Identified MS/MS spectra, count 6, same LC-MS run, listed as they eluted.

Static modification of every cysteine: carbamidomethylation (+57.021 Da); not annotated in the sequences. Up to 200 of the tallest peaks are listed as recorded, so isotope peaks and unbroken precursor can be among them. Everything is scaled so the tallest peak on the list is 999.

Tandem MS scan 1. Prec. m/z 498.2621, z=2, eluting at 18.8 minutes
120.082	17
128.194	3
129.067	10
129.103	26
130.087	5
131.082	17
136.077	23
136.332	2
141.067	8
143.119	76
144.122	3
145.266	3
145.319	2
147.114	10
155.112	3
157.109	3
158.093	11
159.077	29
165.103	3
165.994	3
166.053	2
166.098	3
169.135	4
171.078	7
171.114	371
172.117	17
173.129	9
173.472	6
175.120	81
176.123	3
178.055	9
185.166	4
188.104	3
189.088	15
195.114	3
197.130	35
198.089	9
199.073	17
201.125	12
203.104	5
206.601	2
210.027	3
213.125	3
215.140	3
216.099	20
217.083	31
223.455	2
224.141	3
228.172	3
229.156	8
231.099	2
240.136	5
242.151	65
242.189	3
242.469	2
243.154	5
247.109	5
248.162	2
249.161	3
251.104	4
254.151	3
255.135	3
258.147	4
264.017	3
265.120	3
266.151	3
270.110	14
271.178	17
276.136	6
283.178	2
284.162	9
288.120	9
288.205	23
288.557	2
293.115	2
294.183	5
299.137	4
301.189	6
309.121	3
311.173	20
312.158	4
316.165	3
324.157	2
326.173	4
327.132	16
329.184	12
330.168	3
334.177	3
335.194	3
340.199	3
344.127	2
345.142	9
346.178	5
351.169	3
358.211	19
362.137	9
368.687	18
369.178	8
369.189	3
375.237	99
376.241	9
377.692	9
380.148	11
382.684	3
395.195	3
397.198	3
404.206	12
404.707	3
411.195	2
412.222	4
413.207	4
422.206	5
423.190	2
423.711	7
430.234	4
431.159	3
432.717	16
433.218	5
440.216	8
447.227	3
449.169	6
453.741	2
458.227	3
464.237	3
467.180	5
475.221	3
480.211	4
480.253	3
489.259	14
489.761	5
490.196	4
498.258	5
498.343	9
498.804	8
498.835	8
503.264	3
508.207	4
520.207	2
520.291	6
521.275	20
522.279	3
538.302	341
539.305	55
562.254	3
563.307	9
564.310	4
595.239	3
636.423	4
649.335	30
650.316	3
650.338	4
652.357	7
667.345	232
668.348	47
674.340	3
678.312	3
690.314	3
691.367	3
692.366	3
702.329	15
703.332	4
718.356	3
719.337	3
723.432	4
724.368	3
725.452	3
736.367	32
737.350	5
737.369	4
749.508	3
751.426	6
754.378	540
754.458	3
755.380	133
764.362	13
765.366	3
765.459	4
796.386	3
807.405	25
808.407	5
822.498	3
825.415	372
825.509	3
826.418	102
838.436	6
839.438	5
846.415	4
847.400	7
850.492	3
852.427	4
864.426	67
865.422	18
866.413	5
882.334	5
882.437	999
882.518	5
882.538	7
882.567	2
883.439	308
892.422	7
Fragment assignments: 882.44 y8 | 754.38 y6 | 825.42 y7 | 171.11 b2 | 538.30 y4 | 667.35 y5 | 755.38 y6+i | 826.42 y7+i | 375.24 y3 | 175.12 y1 | 143.12 a2 | 864.43 y8-H2O | 242.15 b3 | 539.31 y4+i | 668.35 y5+i | 736.37 y6-H2O | 217.08 int(SE) | 649.34 y5-H2O | 159.08 int(AS) | 807.41 y7-H2O | 288.21 y2 | 136.08 Imm-Y | 521.28 y4-NH3 | 311.17 b4-H2O | 216.10 int(GAS) | 358.21 y3-NH3 | 368.69 y6-H2O^2 | 865.42 y8-H2O+i | 172.12 b2+i | 199.07 int(SE-H2O) | 131.08 int(AS-CO) | 271.18 y2-NH3 | 432.72 y8-H2O^2 | 189.09 int(SE-CO) | 489.26 p-H2O^2 | 270.11 int(ASE-H2O) | 201.13 int(SL) | 404.21 y7-H2O^2 | 329.18 b4 | 380.15 int(SEY) | 158.09 y1-NH3 | 129.07 int(GA) | 377.69 y6^2 | 345.14 int(GASE) | 362.14 int(SEY-H2O) | 173.13 int(SL-CO) | 376.24 y3+i | 198.09 int(GAS-H2O) | 288.12 int(ASE) | 440.22 b5-H2O | 141.07 int(AS-H2O) | 369.18 y6-NH3^2 | 301.19 a4 | 520.29 y4-H2O | 489.76 p-H2O^2+i | 737.35 y6-NH3 | 808.41 y7-H2O+i | 433.22 y8-H2O^2+i | 467.18 int(SEYS) | 243.15 b3+i | 251.10 int(YS) | 430.23 a5 | 413.21 y7^2 | 737.37 y6-H2O+i | 650.34 y5-H2O+i | 458.23 b5 | 650.32 y5-NH3 | 224.14 b3-H2O | 157.11 y1-H2O | 176.12 y1+i | 690.31 b7-H2O | 369.19 y6-H2O^2+i | 404.71 y7-H2O^2+i | 144.12 a2+i | 265.12 int(EY-CO) | 522.28 y4-NH3+i | 334.18 y5^2 | 293.12 int(EY)
Matches:
1. LGASEYSLR [0.99]
Chemical formula: C43H70N12O15
Observed mass: 994.510 Da
Order not fixed by the main ion series: none

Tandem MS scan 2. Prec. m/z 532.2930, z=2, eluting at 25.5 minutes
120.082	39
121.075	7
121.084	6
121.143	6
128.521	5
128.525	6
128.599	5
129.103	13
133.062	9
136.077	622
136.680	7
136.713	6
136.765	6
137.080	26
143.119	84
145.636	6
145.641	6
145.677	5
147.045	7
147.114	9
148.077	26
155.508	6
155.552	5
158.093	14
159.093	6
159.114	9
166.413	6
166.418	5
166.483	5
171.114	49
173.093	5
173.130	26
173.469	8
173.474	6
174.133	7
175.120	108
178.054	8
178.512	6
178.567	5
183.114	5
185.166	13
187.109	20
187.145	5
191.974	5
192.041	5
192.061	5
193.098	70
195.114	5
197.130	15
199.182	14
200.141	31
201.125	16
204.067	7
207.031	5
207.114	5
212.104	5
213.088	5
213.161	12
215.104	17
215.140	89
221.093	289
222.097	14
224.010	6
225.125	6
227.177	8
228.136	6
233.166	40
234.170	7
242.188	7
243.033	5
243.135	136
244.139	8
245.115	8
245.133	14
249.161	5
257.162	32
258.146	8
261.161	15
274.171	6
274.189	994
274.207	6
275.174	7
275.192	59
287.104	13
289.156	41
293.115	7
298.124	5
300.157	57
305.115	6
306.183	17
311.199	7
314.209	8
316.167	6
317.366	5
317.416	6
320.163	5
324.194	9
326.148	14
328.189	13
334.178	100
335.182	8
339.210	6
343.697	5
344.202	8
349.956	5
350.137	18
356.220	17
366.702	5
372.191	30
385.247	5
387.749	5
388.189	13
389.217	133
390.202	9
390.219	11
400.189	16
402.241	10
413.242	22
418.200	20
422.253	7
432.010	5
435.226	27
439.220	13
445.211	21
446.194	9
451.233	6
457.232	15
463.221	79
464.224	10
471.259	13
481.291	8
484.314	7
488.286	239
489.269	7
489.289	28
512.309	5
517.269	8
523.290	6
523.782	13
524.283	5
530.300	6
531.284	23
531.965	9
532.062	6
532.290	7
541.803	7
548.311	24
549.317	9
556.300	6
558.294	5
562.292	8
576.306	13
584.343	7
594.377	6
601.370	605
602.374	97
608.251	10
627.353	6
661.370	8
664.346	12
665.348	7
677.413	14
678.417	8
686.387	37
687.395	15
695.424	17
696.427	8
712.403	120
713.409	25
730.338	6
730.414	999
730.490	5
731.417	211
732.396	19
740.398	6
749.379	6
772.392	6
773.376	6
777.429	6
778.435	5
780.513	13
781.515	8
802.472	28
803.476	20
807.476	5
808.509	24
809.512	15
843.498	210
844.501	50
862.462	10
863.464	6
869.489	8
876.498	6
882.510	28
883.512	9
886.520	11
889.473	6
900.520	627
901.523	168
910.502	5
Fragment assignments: 730.41 y6 | 274.19 y2 | 900.52 y8 | 136.08 Imm-Y | 601.37 y5 | 221.09 b2 | 488.29 y4 | 731.42 y6+i | 843.50 y7 | 901.52 y8+i | 243.14 int(IE) | 389.22 y3 | 712.40 y6-H2O | 175.12 y1 | 334.18 b3 | 602.37 y5+i | 215.14 int(IE-CO) | 143.12 int(GI-CO) | 463.22 b4 | 193.10 a2 | 275.19 y2+i | 300.16 int(GIE) | 844.50 y7+i | 171.11 int(GI) | 257.16 y2-NH3 | 372.19 y3-NH3 | 882.51 y8-H2O | 489.29 y4+i | 435.23 a4 | 713.41 y6-H2O+i | 548.31 a5 | 413.24 int(GIEL) | 445.21 b4-H2O | 187.11 int(VD-CO) | 215.10 int(VD) | 356.22 int(IEL) | 306.18 a3 | 457.23 int(ELVD) | 158.09 y1-NH3 | 222.10 b2+i | 471.26 y4-NH3 | 185.17 int(LV-CO) | 576.31 b5 | 328.19 int(LVD) | 523.78 p-NH3^2 | 213.16 int(LV) | 390.22 y3+i | 464.22 b4+i | 549.32 a5+i | 883.51 y8-H2O+i | 335.18 b3+i | 244.14 int(IE)+i | 584.34 y5-NH3 | 422.25 y7^2 | 772.39 b7-H2O | 523.29 p-H2O^2 | 316.17 b3-H2O | 889.47 b8 | 225.13 int(IE-H2O) | 558.29 b5-H2O | 524.28 p-NH3^2+i
Matches:
1. YGIELVDVR [0.99]
Chemical formula: C48H78N12O15
Observed mass: 1062.571 Da
Order not fixed by the main ion series: none

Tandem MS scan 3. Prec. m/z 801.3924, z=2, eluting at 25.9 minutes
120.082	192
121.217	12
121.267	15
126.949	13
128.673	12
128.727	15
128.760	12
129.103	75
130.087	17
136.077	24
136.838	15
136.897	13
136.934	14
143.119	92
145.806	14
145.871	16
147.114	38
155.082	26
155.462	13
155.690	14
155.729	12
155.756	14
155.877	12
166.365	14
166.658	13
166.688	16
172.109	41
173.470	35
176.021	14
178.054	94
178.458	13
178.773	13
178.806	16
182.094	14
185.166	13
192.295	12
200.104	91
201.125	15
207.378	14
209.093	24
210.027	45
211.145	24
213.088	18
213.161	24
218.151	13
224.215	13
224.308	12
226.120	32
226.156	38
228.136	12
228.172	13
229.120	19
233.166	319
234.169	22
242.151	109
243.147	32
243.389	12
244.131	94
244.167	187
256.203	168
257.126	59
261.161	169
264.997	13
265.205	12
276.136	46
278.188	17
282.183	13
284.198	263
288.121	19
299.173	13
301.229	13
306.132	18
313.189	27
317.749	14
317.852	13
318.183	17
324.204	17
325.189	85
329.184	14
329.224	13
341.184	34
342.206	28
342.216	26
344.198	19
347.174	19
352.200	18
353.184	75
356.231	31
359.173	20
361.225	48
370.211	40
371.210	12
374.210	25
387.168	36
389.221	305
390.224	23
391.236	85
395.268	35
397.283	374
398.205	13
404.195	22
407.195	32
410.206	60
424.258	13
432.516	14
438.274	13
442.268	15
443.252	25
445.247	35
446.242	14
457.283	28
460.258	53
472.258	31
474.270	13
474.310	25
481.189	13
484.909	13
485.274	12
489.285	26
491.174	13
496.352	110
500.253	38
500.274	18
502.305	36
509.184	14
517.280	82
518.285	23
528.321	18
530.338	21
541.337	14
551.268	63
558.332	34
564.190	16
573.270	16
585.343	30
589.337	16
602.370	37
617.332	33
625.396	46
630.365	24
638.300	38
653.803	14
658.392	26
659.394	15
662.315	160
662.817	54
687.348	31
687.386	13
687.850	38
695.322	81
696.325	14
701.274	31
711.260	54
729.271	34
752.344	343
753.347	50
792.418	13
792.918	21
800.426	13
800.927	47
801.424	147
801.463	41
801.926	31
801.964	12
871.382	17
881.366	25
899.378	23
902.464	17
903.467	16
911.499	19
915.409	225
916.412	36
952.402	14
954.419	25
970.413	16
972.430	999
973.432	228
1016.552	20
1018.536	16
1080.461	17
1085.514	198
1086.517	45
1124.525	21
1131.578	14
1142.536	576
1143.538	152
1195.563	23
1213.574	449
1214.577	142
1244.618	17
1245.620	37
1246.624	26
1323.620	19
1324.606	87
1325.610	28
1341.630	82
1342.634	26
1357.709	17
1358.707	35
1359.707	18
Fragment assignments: 972.43 y9 | 1142.54 y11 | 1213.57 y12 | 752.34 y7 | 233.17 a2 | 389.22 b3 | 973.43 y9+i | 915.41 y8 | 1085.51 y10 | 120.08 Imm-F | 244.17 y2 | 261.16 b2 | 662.32 y13-H2O^2 | 1143.54 y11+i | 1214.58 y12+i | 242.15 int(LQ) | 200.10 int(QA) | 1324.61 y13-NH3 | 391.24 y3 | 517.28 b5 | 1341.63 y13 | 695.32 y6 | 129.10 y1-H2O | 551.27 y4 | 257.13 int(QAG) | 662.82 y13-H2O^2+i | 460.26 b4 | 753.35 y7+i | 361.23 a3 | 1086.52 y10+i | 172.11 int(QA-CO) | 370.21 int(LQAG) | 638.30 y5 | 226.16 y2-H2O | 147.11 y1 | 500.25 b5-NH3 | 602.37 a6 | 916.41 y8+i | 1325.61 y13-NH3+i | 313.19 int(LQA) | 1342.63 y13+i | 489.29 a5 | 954.42 y9-H2O | 374.21 y3-NH3 | 136.08 Imm-Y | 630.37 b6 | 390.22 b3+i | 518.29 b5+i | 1195.56 y12-H2O | 234.17 a2+i | 1124.53 y11-H2O | 1323.62 y13-H2O | 130.09 y1-NH3 | 659.39 a7 | 696.33 y6+i | 687.39 b7 | 299.17 int(AGIG) | 371.21 int(LQAG)+i | 228.14 int(GIG)
Matches:
1. FLQAGIGYGGSCFPK [0.99]
Chemical formula: C74H108N18O20S
Observed mass: 1600.770 Da
Order not fixed by the main ion series: F1-L2

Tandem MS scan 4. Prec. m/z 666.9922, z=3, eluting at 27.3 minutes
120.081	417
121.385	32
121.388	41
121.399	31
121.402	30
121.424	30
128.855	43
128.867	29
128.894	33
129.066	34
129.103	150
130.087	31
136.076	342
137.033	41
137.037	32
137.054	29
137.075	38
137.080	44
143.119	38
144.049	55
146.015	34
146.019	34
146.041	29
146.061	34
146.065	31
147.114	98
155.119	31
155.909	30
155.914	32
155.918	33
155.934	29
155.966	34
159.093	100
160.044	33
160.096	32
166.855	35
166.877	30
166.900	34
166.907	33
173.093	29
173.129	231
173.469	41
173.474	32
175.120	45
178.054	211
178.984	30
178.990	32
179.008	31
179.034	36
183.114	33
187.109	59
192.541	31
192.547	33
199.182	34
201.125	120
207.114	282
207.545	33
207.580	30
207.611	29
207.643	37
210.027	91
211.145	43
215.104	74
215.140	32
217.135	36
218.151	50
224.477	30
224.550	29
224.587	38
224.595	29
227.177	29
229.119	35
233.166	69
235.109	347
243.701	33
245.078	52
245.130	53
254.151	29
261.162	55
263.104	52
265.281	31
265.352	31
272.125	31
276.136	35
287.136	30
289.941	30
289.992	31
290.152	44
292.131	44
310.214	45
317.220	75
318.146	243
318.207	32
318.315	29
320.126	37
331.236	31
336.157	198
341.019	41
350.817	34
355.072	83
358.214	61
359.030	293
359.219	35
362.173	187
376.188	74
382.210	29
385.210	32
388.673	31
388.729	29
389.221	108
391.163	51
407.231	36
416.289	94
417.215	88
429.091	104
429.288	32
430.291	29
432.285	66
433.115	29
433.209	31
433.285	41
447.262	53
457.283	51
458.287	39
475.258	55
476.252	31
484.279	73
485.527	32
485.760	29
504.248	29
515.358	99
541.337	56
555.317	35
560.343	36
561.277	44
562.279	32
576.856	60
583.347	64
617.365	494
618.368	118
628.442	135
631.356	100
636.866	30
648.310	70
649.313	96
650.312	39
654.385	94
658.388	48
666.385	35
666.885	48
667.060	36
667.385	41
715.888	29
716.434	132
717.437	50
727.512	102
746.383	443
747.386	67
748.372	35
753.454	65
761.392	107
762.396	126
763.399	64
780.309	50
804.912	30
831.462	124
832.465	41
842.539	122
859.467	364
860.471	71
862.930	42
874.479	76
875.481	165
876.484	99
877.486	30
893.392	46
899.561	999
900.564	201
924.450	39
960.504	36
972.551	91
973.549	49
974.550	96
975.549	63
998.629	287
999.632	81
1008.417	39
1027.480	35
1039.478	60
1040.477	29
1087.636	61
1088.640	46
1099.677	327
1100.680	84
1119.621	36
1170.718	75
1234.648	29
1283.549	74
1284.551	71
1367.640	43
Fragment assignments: 617.37 y6 | 120.08 Imm-F | 136.08 Imm-Y | 129.10 y1-H2O | 716.43 y7 | 831.46 y8 | 201.13 y2-NH3 | 618.37 y6+i | 761.39 b7 | 147.11 y1 | 1283.55 b11 | 376.19 int(FDL) | 1284.55 b11+i | 432.29 y4 | 1039.48 b9 | 391.16 b4 | 218.15 y2 | 717.44 y7+i | 1367.64 y12 | 433.29 y4+i | 832.47 y8+i | 924.45 b8 | 320.13 int(GFD) | 207.64 y4-H2O^2 | 407.23 y8-H2O^2 | 560.34 y5 | 960.50 y9 | 748.37 y13^2 | 276.14 b3 | 129.07 b2 | 130.09 y1-NH3 | 433.21 int(GFDL) | 476.25 a5 | 331.24 y3 | 272.13 int(DVG) | 287.14 int(GQT) | 804.91 y14^2 | 504.25 b5 | 1040.48 b9+i
Matches:
1. AGFDLKEYDEDVGQTLAK [0.99]
Chemical formula: C88H135N21O32
Observed mass: 1997.955 Da
Order not fixed by the main ion series: A1-G2
Probably co-isolated: YATVGDVIVVAVK, charge 2, m/z 667.39; its peaks: 235.11 b2 | 317.22 y3 | 336.16 b3 | 416.29 y4 | 515.36 y5 | 628.44 y6 | 727.51 y7 | 842.54 y8 | 899.56 y9 | 998.63 y10 | 1099.68 y11 | 1170.72 y12

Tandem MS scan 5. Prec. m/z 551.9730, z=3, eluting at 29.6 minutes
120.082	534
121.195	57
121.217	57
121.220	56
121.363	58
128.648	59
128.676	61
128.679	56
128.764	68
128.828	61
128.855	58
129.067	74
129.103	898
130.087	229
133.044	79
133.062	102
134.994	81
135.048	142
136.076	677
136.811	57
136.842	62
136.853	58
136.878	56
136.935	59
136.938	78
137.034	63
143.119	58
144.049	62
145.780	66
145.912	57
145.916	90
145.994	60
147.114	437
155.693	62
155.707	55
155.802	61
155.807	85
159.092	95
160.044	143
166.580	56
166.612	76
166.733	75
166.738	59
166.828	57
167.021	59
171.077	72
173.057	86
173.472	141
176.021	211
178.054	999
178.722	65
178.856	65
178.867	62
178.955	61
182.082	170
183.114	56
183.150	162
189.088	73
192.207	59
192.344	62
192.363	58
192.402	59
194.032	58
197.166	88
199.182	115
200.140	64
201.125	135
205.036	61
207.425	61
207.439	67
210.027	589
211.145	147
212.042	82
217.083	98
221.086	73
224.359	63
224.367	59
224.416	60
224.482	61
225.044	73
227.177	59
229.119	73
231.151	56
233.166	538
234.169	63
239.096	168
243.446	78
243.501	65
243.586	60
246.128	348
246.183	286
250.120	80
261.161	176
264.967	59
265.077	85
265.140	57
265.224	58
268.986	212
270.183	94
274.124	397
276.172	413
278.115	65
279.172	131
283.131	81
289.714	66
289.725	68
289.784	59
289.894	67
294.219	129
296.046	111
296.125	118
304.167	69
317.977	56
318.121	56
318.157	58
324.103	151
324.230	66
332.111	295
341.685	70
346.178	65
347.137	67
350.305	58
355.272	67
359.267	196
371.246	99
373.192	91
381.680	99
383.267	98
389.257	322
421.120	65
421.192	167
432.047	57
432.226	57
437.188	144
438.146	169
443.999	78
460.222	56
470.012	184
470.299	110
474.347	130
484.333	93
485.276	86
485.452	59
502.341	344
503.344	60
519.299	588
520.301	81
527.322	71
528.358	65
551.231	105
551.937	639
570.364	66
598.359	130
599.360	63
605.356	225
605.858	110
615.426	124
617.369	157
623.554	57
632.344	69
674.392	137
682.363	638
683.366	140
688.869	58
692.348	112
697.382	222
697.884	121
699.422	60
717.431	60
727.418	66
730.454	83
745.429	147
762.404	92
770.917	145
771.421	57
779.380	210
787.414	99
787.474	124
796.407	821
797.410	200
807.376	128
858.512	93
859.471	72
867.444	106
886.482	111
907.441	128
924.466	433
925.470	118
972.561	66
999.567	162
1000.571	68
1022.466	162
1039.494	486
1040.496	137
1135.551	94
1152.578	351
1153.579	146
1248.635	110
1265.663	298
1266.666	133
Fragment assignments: 129.10 y1-H2O | 796.41 y6 | 136.08 Imm-Y | 682.36 y5 | 519.30 y4 | 233.17 a2 | 120.08 Imm-F | 1039.49 y9 | 147.11 y1 | 924.47 y8 | 276.17 int(FK) | 274.12 int(CL) | 1152.58 y10 | 246.13 int(CL-CO) | 502.34 b4 | 389.26 b3 | 1265.66 y11 | 246.18 y2 | 130.09 y1-NH3 | 697.38 y12^2 | 779.38 y6-NH3 | 797.41 y6+i | 359.27 y3 | 261.16 b2 | 438.15 int(NYC) | 1022.47 y9-NH3 | 324.10 int(YC) | 1153.58 y10+i | 770.92 y13^2 | 437.19 int(YCL) | 683.37 y5+i | 1040.50 y9+i | 201.13 int(ID-CO) | 1266.67 y11+i | 474.35 a4 | 907.44 y8-NH3 | 787.47 b7 | 615.43 b5 | 697.88 y12^2+i | 925.47 y8+i | 199.18 int(LI-CO) | 470.30 int(KLID) | 1248.64 y11-NH3 | 867.44 y7 | 551.23 int(NYCL) | 371.25 b3-H2O | 1135.55 y10-NH3 | 858.51 b8 | 484.33 b4-H2O | 762.40 y13-NH3^2 | 373.19 int(CLV) | 173.06 int(DG) | 730.45 b6 | 520.30 y4+i | 250.12 int(NY-CO) | 133.04 Imm-C(cam) | 129.07 int(GA) | 229.12 int(ID) | 341.69 y5^2 | 355.27 int(KLI) | 972.56 b9 | 278.12 int(NY) | 234.17 a2+i | 503.34 b4+i | 227.18 int(LI) | 688.87 y12-NH3^2 | 771.42 y13^2+i
Matches:
1. IFKLIDGANYCLVK [0.99]
Chemical formula: C77H124N18O20S
Observed mass: 1652.897 Da
Order not fixed by the main ion series: none

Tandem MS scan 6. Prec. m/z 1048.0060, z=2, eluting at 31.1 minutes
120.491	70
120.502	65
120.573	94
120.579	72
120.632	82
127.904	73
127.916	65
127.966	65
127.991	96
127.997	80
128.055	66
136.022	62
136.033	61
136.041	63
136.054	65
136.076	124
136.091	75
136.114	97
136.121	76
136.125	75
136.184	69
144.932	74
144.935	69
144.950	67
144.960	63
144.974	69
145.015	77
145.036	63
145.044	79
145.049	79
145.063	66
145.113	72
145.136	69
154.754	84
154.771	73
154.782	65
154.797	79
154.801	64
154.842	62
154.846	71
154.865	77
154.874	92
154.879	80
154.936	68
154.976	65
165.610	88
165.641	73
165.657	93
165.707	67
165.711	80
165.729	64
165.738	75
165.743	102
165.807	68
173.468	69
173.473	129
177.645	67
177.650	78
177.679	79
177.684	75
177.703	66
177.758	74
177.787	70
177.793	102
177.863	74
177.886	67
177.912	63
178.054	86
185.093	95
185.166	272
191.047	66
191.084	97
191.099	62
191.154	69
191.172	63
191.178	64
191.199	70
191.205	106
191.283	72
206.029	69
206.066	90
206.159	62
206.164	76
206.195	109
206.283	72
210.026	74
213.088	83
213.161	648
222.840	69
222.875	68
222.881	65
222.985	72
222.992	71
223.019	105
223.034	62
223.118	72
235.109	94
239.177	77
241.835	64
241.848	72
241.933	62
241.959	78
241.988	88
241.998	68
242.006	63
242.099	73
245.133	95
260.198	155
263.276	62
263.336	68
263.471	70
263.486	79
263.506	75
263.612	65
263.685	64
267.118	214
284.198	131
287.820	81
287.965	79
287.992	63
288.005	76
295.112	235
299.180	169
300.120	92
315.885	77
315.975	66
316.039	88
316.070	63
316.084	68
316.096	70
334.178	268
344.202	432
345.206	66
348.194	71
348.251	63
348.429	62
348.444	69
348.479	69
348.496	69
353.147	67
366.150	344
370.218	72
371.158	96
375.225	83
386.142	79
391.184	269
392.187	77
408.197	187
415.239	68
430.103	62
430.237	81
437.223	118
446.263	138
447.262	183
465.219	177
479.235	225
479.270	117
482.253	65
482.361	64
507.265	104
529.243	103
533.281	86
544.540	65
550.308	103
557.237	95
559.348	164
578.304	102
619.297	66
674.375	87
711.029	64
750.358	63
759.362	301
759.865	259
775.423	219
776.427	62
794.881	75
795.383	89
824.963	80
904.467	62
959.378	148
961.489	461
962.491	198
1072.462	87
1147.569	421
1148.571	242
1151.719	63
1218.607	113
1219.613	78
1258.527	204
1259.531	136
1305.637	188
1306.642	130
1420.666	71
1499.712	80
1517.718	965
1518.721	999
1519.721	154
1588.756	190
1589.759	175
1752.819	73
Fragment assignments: 1518.72 y14+i | 1517.72 y14 | 213.16 b2 | 961.49 y9 | 344.20 b3 | 1147.57 y10 | 366.15 int(MYA) | 759.36 y14^2 | 185.17 a2 | 759.87 y14^2+i | 1148.57 y10+i | 479.24 int(LMYA) | 775.42 y7 | 962.49 y9+i | 1588.76 y15 | 1305.64 y12 | 408.20 int(LMY) | 1589.76 y15+i | 559.35 y5 | 260.20 y2 | 1519.72 y14+2i | 446.26 y4 | 1306.64 y12+i | 136.08 Imm-Y | 479.27 a4 | 1218.61 y11 | 507.27 b4 | 550.31 a5 | 578.30 b5 | 371.16 int(APDS) | 557.24 int(PDSAW) | 300.12 int(PDS) | 795.38 y15^2+i | 674.38 y6 | 375.23 y3 | 1499.71 y14-H2O | 1219.61 y11+i | 794.88 y15^2 | 1420.67 y13 | 345.21 b3+i | 750.36 y14-H2O^2 | 904.47 y8 | 776.43 y7+i
Matches:
1. VLMYAPDSAWGETDIADLK [0.99]
Chemical formula: C94H143N21O31S
Observed mass: 2093.997 Da
Order not fixed by the main ion series: V1-L2, L18-K19

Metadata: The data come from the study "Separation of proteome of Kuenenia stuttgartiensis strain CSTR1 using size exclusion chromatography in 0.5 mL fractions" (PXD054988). The analysed material came from Candidatus Kuenenia stuttgartensis. The sample: run type: fraction series; strain: CSTR1; material: cell extract; extract: size exclusion fraction F3 (0.5 mL); fraction: F3. Digestion protease: trypsin. The instrument was Orbitrap Fusion, and the fragmentation method was HCD.